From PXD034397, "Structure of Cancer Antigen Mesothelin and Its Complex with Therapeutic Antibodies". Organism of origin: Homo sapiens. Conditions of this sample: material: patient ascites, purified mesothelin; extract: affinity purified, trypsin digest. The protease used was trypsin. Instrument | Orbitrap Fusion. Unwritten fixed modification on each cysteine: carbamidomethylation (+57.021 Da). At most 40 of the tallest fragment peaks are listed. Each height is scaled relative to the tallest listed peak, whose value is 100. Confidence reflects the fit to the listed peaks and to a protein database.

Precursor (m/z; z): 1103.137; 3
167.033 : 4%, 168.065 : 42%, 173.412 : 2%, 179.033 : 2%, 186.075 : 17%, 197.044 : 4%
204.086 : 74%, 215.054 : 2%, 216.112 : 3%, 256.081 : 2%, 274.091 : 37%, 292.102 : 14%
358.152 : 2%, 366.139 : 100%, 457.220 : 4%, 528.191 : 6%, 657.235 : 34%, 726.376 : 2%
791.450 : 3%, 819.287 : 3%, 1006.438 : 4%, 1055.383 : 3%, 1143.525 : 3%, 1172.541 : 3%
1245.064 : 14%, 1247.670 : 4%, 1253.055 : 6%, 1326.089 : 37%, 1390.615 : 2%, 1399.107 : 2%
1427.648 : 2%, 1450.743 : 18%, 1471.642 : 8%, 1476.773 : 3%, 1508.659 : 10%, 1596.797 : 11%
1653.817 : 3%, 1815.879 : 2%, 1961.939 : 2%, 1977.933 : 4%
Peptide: unknown